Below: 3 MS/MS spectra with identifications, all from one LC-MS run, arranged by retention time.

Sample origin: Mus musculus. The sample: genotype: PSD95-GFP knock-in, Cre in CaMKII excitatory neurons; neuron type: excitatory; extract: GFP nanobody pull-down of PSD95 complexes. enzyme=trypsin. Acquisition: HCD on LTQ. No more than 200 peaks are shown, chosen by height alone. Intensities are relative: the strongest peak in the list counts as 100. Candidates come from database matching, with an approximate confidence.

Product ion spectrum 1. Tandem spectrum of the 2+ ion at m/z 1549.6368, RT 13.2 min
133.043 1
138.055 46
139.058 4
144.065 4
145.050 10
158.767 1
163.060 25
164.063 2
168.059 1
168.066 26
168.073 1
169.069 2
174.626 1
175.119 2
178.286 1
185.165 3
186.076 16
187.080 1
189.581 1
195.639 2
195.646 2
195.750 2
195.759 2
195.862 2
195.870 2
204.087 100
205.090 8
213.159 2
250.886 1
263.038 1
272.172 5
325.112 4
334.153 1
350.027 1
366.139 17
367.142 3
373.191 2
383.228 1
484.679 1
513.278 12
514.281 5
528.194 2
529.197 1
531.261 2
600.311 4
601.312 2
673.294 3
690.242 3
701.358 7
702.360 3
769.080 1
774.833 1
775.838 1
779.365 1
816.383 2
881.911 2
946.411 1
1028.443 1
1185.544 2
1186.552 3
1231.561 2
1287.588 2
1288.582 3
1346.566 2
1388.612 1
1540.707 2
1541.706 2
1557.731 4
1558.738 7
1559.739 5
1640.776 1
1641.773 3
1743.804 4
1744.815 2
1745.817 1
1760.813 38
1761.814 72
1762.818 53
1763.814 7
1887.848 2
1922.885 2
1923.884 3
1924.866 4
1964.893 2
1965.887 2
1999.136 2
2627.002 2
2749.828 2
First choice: VIC(+57.02)TGPN(+1540.53)DTSPGSPR
ID confidence: strong, 90%
Alternative assignments: none
Share of listed intensity explained: 80%
Labelled peaks: 133.043 = immonium C(cam), 138.055 = oxonium HexNAc fragment, 139.058 = oxonium HexNAc fragment 13C, 144.065 = oxonium HexNAc fragment, 168.066 = oxonium HexNAc-2H2O, 169.069 = oxonium HexNAc-2H2O 13C, 175.119 = y1, 185.165 = a2, 186.076 = oxonium HexNAc-H2O, 187.080 = oxonium HexNAc-H2O 13C, 204.087 = oxonium HexNAc, 205.090 = oxonium HexNAc 13C, 213.159 = b2, 272.172 = y2, 366.139 = oxonium HexHexNAc, 367.142 = oxonium HexHexNAc 13C, 373.191 = b3, 513.278 = y5, 514.281 = y5 13C, 528.194 = oxonium Hex2HexNAc, 529.197 = oxonium Hex2HexNAc 13C, 531.261 = b5, 600.311 = y6, 601.312 = y6 13C, 673.294 = y13 2+, 701.358 = y7, 702.360 = y7 13C, 779.365 = Y0 2+, 816.383 = y8, 1028.443 = b10-NH3, 1185.544 = y12, 1557.731 = Y0, 1558.738 = Y0 13C, 1559.739 = Y0 13C2, 1760.813 = Y1, 1761.814 = Y1 13C, 1762.818 = Y1 13C2, 1763.814 = Y1 13C3

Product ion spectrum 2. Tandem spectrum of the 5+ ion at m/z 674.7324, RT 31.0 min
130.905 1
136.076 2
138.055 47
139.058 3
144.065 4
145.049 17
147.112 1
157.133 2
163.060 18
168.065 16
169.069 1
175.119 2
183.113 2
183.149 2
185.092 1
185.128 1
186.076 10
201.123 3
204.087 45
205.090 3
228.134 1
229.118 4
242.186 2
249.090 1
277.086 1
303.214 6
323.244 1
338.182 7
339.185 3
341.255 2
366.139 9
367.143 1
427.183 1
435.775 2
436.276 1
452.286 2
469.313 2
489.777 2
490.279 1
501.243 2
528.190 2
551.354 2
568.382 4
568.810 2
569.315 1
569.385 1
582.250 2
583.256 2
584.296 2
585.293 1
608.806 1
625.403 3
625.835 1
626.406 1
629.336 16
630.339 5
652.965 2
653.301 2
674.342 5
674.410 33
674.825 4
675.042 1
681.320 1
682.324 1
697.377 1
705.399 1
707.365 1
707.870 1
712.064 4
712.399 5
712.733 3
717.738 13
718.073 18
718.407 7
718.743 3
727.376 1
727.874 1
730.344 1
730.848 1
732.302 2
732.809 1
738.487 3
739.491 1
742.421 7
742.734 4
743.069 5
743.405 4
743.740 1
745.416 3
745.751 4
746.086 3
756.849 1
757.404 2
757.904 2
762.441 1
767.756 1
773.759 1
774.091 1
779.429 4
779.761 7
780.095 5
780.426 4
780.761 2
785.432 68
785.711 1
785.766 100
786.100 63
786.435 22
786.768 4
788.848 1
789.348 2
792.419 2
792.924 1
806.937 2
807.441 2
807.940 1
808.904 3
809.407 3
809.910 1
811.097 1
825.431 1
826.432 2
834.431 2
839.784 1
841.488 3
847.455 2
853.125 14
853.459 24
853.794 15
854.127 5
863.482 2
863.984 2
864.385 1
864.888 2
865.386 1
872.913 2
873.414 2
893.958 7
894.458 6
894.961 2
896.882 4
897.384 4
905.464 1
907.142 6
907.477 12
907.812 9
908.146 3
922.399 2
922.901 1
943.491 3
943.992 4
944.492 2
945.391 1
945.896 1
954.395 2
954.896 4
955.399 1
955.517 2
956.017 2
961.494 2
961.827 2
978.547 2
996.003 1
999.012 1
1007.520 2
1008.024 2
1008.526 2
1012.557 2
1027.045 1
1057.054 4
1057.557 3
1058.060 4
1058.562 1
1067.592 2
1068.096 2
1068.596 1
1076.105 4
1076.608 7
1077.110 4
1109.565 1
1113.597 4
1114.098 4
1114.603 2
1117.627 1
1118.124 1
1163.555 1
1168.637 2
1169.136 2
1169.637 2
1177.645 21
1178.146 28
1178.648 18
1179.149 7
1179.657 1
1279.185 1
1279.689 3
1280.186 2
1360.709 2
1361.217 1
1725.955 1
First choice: KLVQVGIYNGTHVIPNDRK with an N-glycan of about 1216 Da, composition not settled, taking the precursor as the M+2 isotope peak
ID confidence: strong, 90%
Alternative assignments: none
Labelled peaks: 136.076 = immonium Y, 138.055 = oxonium HexNAc fragment, 139.058 = oxonium HexNAc fragment 13C, 144.065 = oxonium HexNAc fragment, 168.065 = oxonium HexNAc-2H2O, 169.069 = oxonium HexNAc-2H2O 13C, 186.076 = oxonium HexNAc-H2O, 204.087 = oxonium HexNAc, 205.090 = oxonium HexNAc 13C, 228.134 = VQ internal, 242.186 = b2, 303.214 = y2, 323.244 = b3-H2O, 338.182 = THV internal, 339.185 = THV internal 13C, 341.255 = b3, 366.139 = oxonium HexHexNAc, 367.143 = oxonium HexHexNAc 13C, 452.286 = b4-NH3, 469.313 = b4, 489.777 = y8 2+, 490.279 = y8 2+ 13C, 528.190 = oxonium Hex2HexNAc, 551.354 = b5-NH3, 568.382 = b5, 568.810 = y10 2+, 569.315 = y10 2+ 13C, 569.385 = b5 13C, 625.403 = b6, 626.406 = b6 13C, 629.336 = y5, 630.339 = y5 13C, 705.399 = b13 2+, 707.365 = y12 2+, 707.870 = y12 2+ 13C, 717.738 = Y0 3+, 718.073 = Y0 3+ 13C, 718.407 = Y0 3+ 13C2, 718.743 = Y0 3+ 13C3, 738.487 = b7, 739.491 = b7 13C, 742.421 = y6, 785.432 = Y1 3+, 785.766 = Y1 3+ 13C, 786.100 = Y1 3+ 13C2, 786.435 = Y1 3+ 13C3, 792.419 = y14 2+, 792.924 = y14 2+ 13C, 841.488 = y7, 853.125 = Y2 3+, 853.459 = Y2 3+ 13C, 853.794 = Y2 3+ 13C2, 854.127 = Y2 3+ 13C3, 907.142 = Y3 3+, 907.477 = Y3 3+ 13C, 907.812 = Y3 3+ 13C2, 908.146 = Y3 3+ 13C3, 955.517 = y17 2+, 956.017 = y17 2+ 13C, 978.547 = y8, 1076.105 = Y0 2+, 1076.608 = Y0 2+ 13C, 1077.110 = Y0 2+ 13C2, 1177.645 = Y1 2+, 1178.146 = Y1 2+ 13C, 1178.648 = Y1 2+ 13C2, 1179.149 = Y1 2+ 13C3

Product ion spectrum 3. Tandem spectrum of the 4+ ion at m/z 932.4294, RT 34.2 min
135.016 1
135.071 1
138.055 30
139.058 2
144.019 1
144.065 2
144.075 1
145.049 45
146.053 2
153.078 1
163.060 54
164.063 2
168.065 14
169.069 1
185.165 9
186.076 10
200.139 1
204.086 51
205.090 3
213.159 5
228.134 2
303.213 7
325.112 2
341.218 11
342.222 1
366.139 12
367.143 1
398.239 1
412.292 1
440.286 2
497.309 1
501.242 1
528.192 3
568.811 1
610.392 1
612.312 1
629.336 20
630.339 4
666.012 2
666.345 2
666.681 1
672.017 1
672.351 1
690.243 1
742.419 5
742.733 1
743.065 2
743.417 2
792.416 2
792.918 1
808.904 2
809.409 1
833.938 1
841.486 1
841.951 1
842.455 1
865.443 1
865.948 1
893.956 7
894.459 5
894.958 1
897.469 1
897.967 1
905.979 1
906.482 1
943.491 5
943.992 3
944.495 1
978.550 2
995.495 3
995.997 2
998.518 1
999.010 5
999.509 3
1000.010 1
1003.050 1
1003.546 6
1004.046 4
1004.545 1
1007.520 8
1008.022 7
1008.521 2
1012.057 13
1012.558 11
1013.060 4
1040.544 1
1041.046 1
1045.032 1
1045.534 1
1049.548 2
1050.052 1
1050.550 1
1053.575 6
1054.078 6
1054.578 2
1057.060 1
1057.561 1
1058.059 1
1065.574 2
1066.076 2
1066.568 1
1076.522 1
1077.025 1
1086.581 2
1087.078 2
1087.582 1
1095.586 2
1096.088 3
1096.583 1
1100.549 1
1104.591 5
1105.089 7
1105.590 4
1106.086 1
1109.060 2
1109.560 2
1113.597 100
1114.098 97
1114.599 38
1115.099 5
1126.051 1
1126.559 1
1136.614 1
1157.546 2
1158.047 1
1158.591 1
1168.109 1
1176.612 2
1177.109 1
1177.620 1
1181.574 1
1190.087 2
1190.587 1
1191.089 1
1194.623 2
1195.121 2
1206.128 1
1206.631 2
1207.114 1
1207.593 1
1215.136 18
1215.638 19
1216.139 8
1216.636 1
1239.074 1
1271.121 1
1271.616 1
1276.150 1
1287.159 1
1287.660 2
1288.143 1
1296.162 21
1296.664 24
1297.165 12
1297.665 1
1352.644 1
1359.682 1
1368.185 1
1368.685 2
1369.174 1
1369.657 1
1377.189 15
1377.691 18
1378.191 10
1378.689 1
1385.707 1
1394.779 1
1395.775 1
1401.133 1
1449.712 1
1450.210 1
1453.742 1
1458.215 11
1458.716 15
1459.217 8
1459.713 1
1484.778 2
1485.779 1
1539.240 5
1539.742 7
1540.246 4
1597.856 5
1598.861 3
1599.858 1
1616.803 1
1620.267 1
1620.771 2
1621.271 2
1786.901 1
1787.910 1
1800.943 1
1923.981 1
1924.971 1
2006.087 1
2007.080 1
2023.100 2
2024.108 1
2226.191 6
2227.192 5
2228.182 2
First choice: LVQVGIYN(+1702.58)GTHVIPNDRK with an M+1 precursor
ID confidence: strong, 90%
Alternative assignments: none
Share of listed intensity explained: 67%
Labelled peaks: 138.055 = oxonium HexNAc fragment, 139.058 = oxonium HexNAc fragment 13C, 144.065 = oxonium HexNAc fragment, 168.065 = oxonium HexNAc-2H2O, 169.069 = oxonium HexNAc-2H2O 13C, 185.165 = a2, 186.076 = oxonium HexNAc-H2O, 200.139 = VQ-CO internal, 204.086 = oxonium HexNAc, 205.090 = oxonium HexNAc 13C, 213.159 = b2, 228.134 = VQ internal, 303.213 = y2, 341.218 = b3, 342.222 = b3 13C, 366.139 = oxonium HexHexNAc, 367.143 = oxonium HexHexNAc 13C, 398.239 = QVGI internal, 412.292 = a4, 440.286 = b4, 497.309 = b5, 528.192 = oxonium Hex2HexNAc, 610.392 = b6, 629.336 = y5, 630.339 = y5 13C, 742.419 = y6, 743.417 = y6 13C, 792.416 = y14 2+, 792.918 = y14 2+ 13C, 841.486 = y7, 897.469 = y16-NH3 2+, 897.967 = y16-NH3 2+ 13C, 905.979 = y16 2+, 906.482 = y16 2+ 13C, 978.550 = y8, 1012.057 = Y0 2+, 1012.558 = Y0 2+ 13C, 1013.060 = Y0 2+ 13C2, 1113.597 = Y1 2+, 1114.098 = Y1 2+ 13C, 1114.599 = Y1 2+ 13C2, 1115.099 = Y1 2+ 13C3, 1136.614 = y10, 1215.136 = Y2 2+, 1215.638 = Y2 2+ 13C, 1216.139 = Y2 2+ 13C2, 1216.636 = Y2 2+ 13C3, 1296.162 = Y3 2+, 1296.664 = Y3 2+ 13C, 1297.165 = Y3 2+ 13C2, 1297.665 = Y3 2+ 13C3, 1377.189 = Y4 2+, 1377.691 = Y4 2+ 13C, 1378.191 = Y4 2+ 13C2, 1378.689 = Y4 2+ 13C3, 1394.779 = b13, 1395.775 = b13 13C, 1458.215 = Y5 2+, 1458.716 = Y5 2+ 13C, 1459.217 = Y5 2+ 13C2, 1459.713 = Y5 2+ 13C3, 2023.100 = Y0, 2024.108 = Y0 13C, 2226.191 = Y1, 2227.192 = Y1 13C, 2228.182 = Y1 13C2